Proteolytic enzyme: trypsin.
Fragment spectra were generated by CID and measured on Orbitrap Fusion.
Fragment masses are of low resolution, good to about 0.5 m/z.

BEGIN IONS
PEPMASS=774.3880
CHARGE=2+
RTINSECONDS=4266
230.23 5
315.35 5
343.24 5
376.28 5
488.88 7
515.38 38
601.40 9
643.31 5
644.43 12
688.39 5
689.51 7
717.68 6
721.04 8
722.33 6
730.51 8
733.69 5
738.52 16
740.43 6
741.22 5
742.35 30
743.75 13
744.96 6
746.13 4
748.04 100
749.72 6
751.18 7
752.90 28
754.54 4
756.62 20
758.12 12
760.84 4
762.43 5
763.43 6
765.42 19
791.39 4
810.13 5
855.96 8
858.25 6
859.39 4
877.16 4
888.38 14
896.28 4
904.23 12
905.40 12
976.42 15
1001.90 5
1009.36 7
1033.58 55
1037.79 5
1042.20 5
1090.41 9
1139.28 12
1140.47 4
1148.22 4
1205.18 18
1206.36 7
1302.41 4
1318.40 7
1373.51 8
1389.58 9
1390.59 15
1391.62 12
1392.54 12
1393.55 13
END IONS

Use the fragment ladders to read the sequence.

Precursor (2+) at m/z 774.3880: neutral mass 1546.761 Da.

Series: y; read from: C-terminus; start: water plus a proton (19.018):
y ion 643.31: +624.29 = an unread stretch
y ion 904.23: +260.92 = a gap that may be C(+57.02) + T, or F + N, or M(+15.99) + N (this step gives no order)
y ion 1033.58: +129.35 = E
y ion 1205.18: +171.60 = a gap that may be A + T, or D + G (this step gives no order)
Delta (MH+ - last y): 342.59 = L/I with the terminal +229.16

b-ion ladder, read starting at the N-terminus, from a single proton (1.007):
b1 343.24: +342.23 = L/I with the terminal +229.16
b3 515.38: +172.14 = a gap that may be A + T, or D + G (this step gives no order)
b4 644.43: +129.05 = E
b5 791.39: +146.96 = F
b7 976.42: +185.03 = a gap that may be A + N, or G + Q (this step gives no order)
b8 1139.28: +162.86 = Y
b9 1302.41: +163.13 = Y
b10 1373.51: +71.10 = A
Whole peptide (MH+, less water) minus the last b ion: 156.25 = R

b 791.39 plus y 643.31 differs from the neutral mass plus two protons by 114.08 = N
b 976.42 plus y 643.31 differs from the neutral mass plus two protons by 70.95 = A

Partial sequence: [TMT6plex]-L[gap 172.14]EFNAYYAR. Mass does not tell L from I, so L stands for either.

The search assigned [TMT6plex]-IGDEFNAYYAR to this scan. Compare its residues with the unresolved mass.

Gap 172.14 -> GD (172.048)
The whole peptide comes to 1546.762 Da, against 1546.761 measured.

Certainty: near certain
Labelled peaks: 315.35 (a1) | 343.24 (b1) | 515.38 (b3) | 643.31 (y5) | 644.43 (b4) | 763.43 (a5) | 765.42 (precursor-H2O++) | 791.39 (b5) | 888.38 (b6-NH3) | 904.23 (y7) | 976.42 (b7) | 1033.58 (y8) | 1139.28 (b8) | 1140.47 (b8 13C) | 1205.18 (y10) | 1206.36 (y10 13C) | 1302.41 (b9) | 1373.51 (b10)